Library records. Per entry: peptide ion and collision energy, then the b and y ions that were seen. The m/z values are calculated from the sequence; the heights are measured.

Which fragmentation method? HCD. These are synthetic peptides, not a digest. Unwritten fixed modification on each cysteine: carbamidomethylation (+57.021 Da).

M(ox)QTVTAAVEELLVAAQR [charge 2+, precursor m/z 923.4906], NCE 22
1570.880, int 19 (y15)
1472.766, int 14 (b14)
1469.832, int 19 (y14)
1401.729, int 24 (b13)
1370.764, int 67 (y13)
1302.661, int 19 (b12)
1269.716, int 29 (y12)
1198.679, int 52 (y11)
1189.577, int 14 (b11)
1127.642, int 43 (y10)
1076.493, int 10 (b10)
1028.573, int 52 (y9)
947.450, int 10 (b9)
899.531, int 19 (y8)
818.408, int 24 (b8)
770.488, int 14 (y7)
719.339, int 24 (b7)
657.404, int 29 (y6)
648.302, int 19 (b6)
577.265, int 19 (b5)
544.320, int 48 (y5)
476.217, int 38 (b4)
445.252, int 100 (y4)
377.149, int 24 (b3)
374.215, int 48 (y3)
303.178, int 19 (y2)
276.101, int 38 (b2)
175.119, int 10 (y1)

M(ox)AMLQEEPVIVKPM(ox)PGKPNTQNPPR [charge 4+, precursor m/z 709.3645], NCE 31
1449.727, int 15 (y13)
1385.717, int 12 (b12)
1205.639, int 17 (y11)
1186.623, int 2 (y21²⁺)
1122.594, int 12 (y20²⁺)
1058.073, int 10 (y19²⁺)
1051.564, int 2 (y9)
993.551, int 67 (y18²⁺)
945.025, int 10 (y17²⁺)
923.469, int 60 (y8)
895.491, int 22 (y16²⁺)
887.446, int 2 (b24³⁺)
849.348, int 9 (b7)
838.949, int 25 (y15²⁺)
829.113, int 7 (y22³⁺)
791.418, int 6 (y21³⁺)
789.414, int 26 (y14²⁺)
748.732, int 7 (y20³⁺)
725.367, int 57 (y13²⁺)
720.305, int 5 (b6)
705.717, int 4 (y19³⁺)
693.362, int 28 (b12²⁺)
676.841, int 4 (y12²⁺)
662.703, int 52 (y18³⁺)
630.352, int 2 (y17³⁺)
611.326, int 4 (y5)
603.323, int 26 (y11²⁺)
597.330, int 9 (y16³⁺)
591.263, int 5 (b5)
526.612, int 9 (y14³⁺)
526.286, int 4 (y9²⁺)
483.914, int 5 (y13³⁺)
483.267, int 5 (y4)
463.204, int 12 (b4)
462.238, int 20 (y8²⁺)
369.224, int 17 (y3)
350.120, int 100 (b3)
272.172, int 5 (y2)
219.080, int 89 (b2)
175.119, int 7 (y1)

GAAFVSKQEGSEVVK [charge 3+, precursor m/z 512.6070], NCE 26
1090.574, int 3 (y10)
875.447, int 7 (y8)
747.388, int 6 (y7)
704.378, int 64 (y13²⁺)
668.859, int 81 (y12²⁺)
661.367, int 2 (b7)
618.346, int 11 (y6)
595.325, int 100 (y11²⁺)
561.324, int 2 (y5)
545.791, int 52 (y10²⁺)
502.275, int 9 (y9²⁺)
446.240, int 11 (b5)
438.227, int 1 (y8²⁺)
347.171, int 7 (b4)
345.250, int 1 (y3)
246.181, int 3 (y2)
200.103, int 22 (b3)
147.113, int 4 (y1)
129.066, int 22 (b2)

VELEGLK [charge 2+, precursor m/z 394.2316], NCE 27
688.388, int 76 (y6)
559.345, int 100 (y5)
446.261, int 14 (y4)
342.202, int 1 (b3)
317.218, int 21 (y3)
260.197, int 4 (y2)
229.118, int 37 (b2)
147.113, int 8 (y1)

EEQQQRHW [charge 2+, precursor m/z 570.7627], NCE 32
936.428, int 28 (b7)
882.433, int 63 (y6)
799.369, int 42 (b6)
754.374, int 100 (y5)
626.316, int 89 (y4)
506.241, int 39 (y7²⁺)
498.257, int 51 (y3)
468.718, int 28 (b7²⁺)
441.720, int 24 (y6²⁺)
387.151, int 17 (b3)
342.156, int 47 (y2)
205.097, int 17 (y1)

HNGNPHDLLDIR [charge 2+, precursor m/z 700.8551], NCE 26
1263.644, int 10 (y11)
1226.591, int 2 (b11)
1149.601, int 28 (y10)
1113.507, int 59 (b10)
1092.580, int 4 (y9)
998.480, int 3 (b9)
978.537, int 33 (y8)
885.396, int 3 (b8)
881.484, int 4 (y7)
772.312, int 9 (b7)
744.425, int 5 (y6)
657.285, int 3 (b6)
632.326, int 26 (y11²⁺)
629.398, int 13 (y5)
575.304, int 2 (y10²⁺)
557.257, int 1 (b10²⁺)
520.226, int 1 (b5)
516.314, int 2 (y4)
489.772, int 3 (y8²⁺)
423.173, int 25 (b4)
403.230, int 3 (y3)
309.131, int 3 (b3)
288.203, int 100 (y2)
252.109, int 25 (b2)
175.119, int 6 (y1)

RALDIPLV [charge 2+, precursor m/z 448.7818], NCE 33
779.477, int 13 (b7)
569.341, int 100 (b5)
456.257, int 70 (b4)
328.223, int 6 (y3)
231.170, int 3 (y2)
118.086, int 9 (y1)

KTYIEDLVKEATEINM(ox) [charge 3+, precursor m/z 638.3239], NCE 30
1290.694, int 3 (b11)
1219.657, int 3 (b10)
1090.614, int 4 (b9)
962.519, int 49 (b8)
951.445, int 2 (y8)
874.459, int 20 (b15²⁺)
863.451, int 21 (b7)
817.438, int 27 (b14²⁺)
760.896, int 60 (b13²⁺)
750.367, int 18 (b6)
696.374, int 11 (b12²⁺)
645.851, int 15 (b11²⁺)
635.340, int 10 (b5)
623.271, int 2 (y5)
610.332, int 9 (b10²⁺)
506.297, int 12 (b4)
432.229, int 1 (b7²⁺)
393.180, int 6 (y3)
280.096, int 89 (y2)
230.150, int 8 (b2)
166.053, int 100 (y1)

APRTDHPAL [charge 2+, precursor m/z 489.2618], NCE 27
678.332, int 100 (b6)
541.273, int 17 (b5)
453.743, int 2 (y8²⁺)
437.251, int 1 (y4)
423.714, int 54 (b8²⁺)
388.196, int 18 (b7²⁺)
339.670, int 15 (b6²⁺)
300.192, int 50 (y3)
203.139, int 3 (y2)
169.097, int 17 (b2)